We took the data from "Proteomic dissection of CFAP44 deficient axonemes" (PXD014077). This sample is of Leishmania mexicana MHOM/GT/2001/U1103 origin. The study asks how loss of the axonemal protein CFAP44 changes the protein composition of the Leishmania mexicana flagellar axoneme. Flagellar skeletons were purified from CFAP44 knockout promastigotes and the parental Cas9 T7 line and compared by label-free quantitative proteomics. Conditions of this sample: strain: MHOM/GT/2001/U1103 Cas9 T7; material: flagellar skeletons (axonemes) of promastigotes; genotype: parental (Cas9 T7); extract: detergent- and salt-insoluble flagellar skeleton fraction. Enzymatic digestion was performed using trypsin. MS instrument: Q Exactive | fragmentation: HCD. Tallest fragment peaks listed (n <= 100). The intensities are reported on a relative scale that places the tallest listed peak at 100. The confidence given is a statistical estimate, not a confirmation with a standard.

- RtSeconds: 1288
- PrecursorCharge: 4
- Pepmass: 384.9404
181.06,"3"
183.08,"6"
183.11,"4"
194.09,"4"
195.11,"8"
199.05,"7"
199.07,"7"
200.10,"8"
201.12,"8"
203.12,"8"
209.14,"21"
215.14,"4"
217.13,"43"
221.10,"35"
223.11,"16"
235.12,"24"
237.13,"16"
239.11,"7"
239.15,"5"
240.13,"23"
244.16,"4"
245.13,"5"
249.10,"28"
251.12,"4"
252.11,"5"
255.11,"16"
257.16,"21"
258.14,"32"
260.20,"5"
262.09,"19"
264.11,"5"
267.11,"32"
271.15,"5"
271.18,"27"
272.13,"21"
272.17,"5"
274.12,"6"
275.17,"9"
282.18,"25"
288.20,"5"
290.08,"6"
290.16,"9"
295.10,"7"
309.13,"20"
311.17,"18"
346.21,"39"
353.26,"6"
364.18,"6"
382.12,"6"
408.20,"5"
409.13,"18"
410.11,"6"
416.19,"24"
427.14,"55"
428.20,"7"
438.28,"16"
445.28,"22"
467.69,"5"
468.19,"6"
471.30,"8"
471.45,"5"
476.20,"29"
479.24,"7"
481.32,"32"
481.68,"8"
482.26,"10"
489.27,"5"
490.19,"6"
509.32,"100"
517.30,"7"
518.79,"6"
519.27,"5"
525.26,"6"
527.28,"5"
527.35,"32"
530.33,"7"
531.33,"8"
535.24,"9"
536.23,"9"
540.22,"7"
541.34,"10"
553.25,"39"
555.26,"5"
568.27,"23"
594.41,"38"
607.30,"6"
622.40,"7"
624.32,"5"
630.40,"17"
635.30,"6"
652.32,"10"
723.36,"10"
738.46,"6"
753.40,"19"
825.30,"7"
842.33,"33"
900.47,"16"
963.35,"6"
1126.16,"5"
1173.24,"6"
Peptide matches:
1) LC(cam)EHPFGNHVAQK	highly likely
Mods: carbamidomethylation on C2; Monoisotopic mass: 1535.7303 Da; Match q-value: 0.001; Source protein: Pumilio/PUF RNA binding protein 7 (LMXM_31_1750, E9B2V1); Protein positions: 130-142; Taxon: Leishmania mexicana; Measured neutral mass: 1535.732 Da; Residues whose order the peaks leave open: L1-C2, E3-H4, G7-H9, Q12-K13
Labelled peaks: 257.16 y2-H2O, 258.14 y2-NH3, 274.12 b2, 275.17 y2, 346.21 y3, 445.28 y4, 540.22 b4, 753.40 y7, 900.47 y8